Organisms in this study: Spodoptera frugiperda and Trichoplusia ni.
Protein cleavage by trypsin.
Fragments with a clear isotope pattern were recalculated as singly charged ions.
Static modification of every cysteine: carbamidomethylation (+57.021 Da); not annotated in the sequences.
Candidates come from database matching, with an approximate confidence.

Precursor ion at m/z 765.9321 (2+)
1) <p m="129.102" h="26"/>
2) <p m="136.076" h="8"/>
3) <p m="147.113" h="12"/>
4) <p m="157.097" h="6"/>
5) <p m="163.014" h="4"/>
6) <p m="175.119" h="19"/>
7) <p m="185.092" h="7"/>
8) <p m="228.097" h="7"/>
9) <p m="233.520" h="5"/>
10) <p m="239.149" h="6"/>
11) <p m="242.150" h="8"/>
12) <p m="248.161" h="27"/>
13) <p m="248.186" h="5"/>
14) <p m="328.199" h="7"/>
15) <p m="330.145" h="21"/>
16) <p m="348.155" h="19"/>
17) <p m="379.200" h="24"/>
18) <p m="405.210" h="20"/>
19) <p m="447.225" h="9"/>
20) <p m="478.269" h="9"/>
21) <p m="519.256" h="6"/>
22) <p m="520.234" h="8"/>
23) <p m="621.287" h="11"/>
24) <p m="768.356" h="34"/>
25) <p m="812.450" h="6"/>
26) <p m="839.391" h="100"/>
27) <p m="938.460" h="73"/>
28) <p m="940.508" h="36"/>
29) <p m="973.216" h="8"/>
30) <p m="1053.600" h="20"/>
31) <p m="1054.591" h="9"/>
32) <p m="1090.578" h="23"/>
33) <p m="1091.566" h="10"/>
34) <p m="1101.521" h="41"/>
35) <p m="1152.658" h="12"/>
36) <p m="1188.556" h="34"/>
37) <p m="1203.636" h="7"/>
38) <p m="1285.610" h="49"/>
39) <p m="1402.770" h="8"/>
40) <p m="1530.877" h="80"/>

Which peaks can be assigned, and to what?
129.102: y1-18, 147.113: y1, 248.161: y2, 328.199: b3, 379.200: y3, 478.269: y4, 812.450: b7, 940.508: b8, 1053.600: b9, 1090.578: y9, 1152.658: b10, 1402.770: y12

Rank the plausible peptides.
- KAQLEELQIVMTK (near certain)

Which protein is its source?
Myosin heavy chain, non-muscle isoform X1 (LOC113492215, A0A7E5VAS2, Trichoplusia ni), residues 1072 to 1084.